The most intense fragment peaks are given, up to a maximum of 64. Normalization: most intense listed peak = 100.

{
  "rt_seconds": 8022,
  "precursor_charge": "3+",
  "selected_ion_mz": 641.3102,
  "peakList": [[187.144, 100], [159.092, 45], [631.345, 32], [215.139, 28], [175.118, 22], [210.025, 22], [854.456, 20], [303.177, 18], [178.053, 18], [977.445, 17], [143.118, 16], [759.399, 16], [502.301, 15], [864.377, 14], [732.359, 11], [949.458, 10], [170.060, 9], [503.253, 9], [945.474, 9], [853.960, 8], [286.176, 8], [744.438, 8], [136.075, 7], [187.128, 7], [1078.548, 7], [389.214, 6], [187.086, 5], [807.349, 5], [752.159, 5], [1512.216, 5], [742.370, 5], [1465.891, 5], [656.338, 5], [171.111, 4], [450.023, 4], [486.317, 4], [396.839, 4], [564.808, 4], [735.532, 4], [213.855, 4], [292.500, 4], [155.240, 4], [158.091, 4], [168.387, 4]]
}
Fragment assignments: y1 +R (175.118); y3 +VD (389.214); y4 +L (502.301); y5 +E (631.345); y6 +Q (759.399); y7 +W (945.474); b6 (807.349); b7 +G (864.377); b8 +L (977.445); y1-NH3 (158.091); y6-NH3 (742.370); a8 (949.458); imm. W (159.092)
Best hit: LFDRC(+57.02)DGLWQELVDR
Match confidence: 0.99
Elemental formula: C84H128N24O26S
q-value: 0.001
Species: Leishmania tarentolae
Observed mass: 1920.909 Da

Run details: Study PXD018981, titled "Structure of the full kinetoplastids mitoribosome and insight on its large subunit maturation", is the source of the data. Species listed for the study: Leishmania tarentolae and Trypanosoma cruzi cruzi. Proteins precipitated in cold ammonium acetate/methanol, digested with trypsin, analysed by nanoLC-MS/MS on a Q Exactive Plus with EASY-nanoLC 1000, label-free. The proteins underwent trypsin digestion.